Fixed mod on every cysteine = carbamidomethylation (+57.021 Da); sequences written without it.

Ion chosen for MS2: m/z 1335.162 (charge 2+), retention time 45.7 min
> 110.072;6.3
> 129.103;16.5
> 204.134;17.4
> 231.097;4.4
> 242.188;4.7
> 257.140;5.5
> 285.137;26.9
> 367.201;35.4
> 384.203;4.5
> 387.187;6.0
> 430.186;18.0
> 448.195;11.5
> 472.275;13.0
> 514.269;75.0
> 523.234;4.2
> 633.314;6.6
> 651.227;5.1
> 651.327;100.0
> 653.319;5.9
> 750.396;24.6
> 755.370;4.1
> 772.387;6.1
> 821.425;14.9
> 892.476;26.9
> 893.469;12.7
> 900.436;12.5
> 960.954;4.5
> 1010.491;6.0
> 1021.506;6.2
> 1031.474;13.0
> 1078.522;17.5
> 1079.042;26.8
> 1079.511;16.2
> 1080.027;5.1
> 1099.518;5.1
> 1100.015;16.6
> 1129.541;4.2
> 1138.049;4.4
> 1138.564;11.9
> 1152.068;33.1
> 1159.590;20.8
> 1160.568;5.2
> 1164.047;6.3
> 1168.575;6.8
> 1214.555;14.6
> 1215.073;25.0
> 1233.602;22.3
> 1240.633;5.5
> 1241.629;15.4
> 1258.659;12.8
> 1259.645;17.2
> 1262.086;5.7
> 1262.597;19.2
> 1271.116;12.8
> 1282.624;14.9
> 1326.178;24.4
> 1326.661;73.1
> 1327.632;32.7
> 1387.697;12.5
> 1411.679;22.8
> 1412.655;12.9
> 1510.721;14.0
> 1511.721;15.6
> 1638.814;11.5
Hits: {"LKTEGNEQMKVENFEAAVHFYGK": "very strong"}
Mods: none
Elemental formula: C119H181N31O37S
Theoretical neutral mass: 2668.2955 Da
Neutral mass: 2668.309 Da
Marked peaks:
mz,ion
651.327,y5
514.269,y4
1326.661,precursor-NH3²⁺
367.201,y3
1152.068,b20²⁺
285.137,internal-HF
892.476,y8
750.396,y6
1411.679,y12
1233.602,b21²⁺
1159.590,b10
1078.522,b19²⁺
204.134,y2
129.103,y1-H2O
1511.721,y13 isotope
1241.629,b11-NH3
821.425,y7
1282.624,y11
1214.555,y21²⁺
1510.721,y13
472.275,b4
1031.474,b9
1258.659,b11
900.436,b8
1387.697,b12
1638.814,y14
448.195,internal-HFY
1168.575,y10
110.072,H immonium
1164.047,y20²⁺
1021.506,y9
772.387,b7
1262.086,b22²⁺
257.140,internal-HF-CO
1240.633,b11-H2O
1099.518,y19²⁺
242.188,b2
384.203,internal-VHF
231.097,internal-TE
755.370,b7-NH3

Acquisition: Sampled organism(s): Homo sapiens. Cleaved with trypsin. Fragmentation mode: HCD.